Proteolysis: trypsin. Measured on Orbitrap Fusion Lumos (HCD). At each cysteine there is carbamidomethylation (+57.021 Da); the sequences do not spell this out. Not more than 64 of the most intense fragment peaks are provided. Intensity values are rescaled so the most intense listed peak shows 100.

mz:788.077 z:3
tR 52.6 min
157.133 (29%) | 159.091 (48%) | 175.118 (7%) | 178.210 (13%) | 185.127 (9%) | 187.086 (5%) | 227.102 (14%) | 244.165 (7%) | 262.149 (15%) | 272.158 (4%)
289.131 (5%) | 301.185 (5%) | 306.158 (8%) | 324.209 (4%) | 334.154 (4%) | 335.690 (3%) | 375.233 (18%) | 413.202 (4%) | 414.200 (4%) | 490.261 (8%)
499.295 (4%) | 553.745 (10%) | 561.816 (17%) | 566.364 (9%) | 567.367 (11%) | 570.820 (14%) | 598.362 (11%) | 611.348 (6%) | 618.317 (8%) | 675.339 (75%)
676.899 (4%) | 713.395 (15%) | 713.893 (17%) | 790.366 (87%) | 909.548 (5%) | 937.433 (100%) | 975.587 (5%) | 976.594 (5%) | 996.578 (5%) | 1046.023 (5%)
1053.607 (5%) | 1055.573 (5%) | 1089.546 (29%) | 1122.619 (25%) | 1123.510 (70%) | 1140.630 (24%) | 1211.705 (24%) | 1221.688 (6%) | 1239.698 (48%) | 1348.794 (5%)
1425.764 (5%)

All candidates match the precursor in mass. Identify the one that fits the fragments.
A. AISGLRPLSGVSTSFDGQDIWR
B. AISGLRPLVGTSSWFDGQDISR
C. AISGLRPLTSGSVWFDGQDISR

The answer is C, AISGLRPLTSGSVWFDGQDISR. The number of matched b and y ions is 8 for A, 17 for B and 21 for C.

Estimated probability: 0.99
Labelled peaks:
a2: 157.13
immonium W: 159.09
y1: 175.12
b2: 185.13
a3: 244.17
y2: 262.15
b3: 272.16
WF-CO internal: 306.16
WF internal: 334.15
y3: 375.23
GQDI internal: 414.20
y4: 490.26
y9-NH3++: 553.75
b12-H2O++: 561.82
b12++: 570.82
b6: 598.36
b13-H2O++: 611.35
y5: 618.32
y6: 675.34
b14++: 713.40
b14++ isotope: 713.89
y7: 790.37
b9: 909.55
y8: 937.43
b10: 996.58
y19++: 1046.02
b11: 1053.61
y20++: 1089.55
b12-H2O: 1122.62
y9: 1123.51
b12: 1140.63
a13: 1211.71
b13-H2O: 1221.69
b13: 1239.70